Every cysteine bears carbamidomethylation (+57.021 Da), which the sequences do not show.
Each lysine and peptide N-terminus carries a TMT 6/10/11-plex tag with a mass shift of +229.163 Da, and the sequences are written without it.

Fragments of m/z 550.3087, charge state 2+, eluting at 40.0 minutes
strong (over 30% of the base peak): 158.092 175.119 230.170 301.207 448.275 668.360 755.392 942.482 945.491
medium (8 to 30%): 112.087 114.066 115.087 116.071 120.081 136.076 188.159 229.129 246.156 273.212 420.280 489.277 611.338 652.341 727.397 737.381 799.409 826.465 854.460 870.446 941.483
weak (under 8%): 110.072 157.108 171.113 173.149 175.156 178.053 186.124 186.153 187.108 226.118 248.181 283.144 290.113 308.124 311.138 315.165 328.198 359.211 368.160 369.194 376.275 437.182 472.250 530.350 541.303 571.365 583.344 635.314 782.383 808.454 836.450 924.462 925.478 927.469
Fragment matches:
- y1, 175.119
- y2, 246.156
- y5, 489.277
- y6, 652.341
- y7, 799.409
- b1, 301.207
- b2, 448.275
- b3, 611.338
- b4, 668.360
- b5, 755.392
- b6, 854.460
- y1-H2O, 157.108
- y1-NH3, 158.092
- y2-NH3, 229.129
- y3-NH3, 328.198
- y5-NH3, 472.250
- y6-NH3, 635.314
- y7-NH3, 782.383
- b5-H2O, 737.381
- b6-H2O, 836.450
- a1, 273.212
- a2, 420.280
- a3, 583.344
- a5, 727.397
- a6, 826.465
- parent-H2O^2, 541.303
- internal VA, 171.113
- internal SV, 187.108
- internal FY-CO, 283.144
- internal YGS-H2O, 290.113
- internal YGS, 308.124
- internal FY, 311.138
- internal GSVA, 315.165
- internal FYG, 368.160
- immonium R-NH3, 112.087
- immonium F, 120.081
- immonium Y, 136.076
- intact tag, 230.170
Potential peptides:
* AFYGSVAR	confident, 99%
Precursor error: +0.3 ppm
Cleavages seen: 7 of 7
Residues whose order the peaks leave open: none

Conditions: Cleaved with trypsin.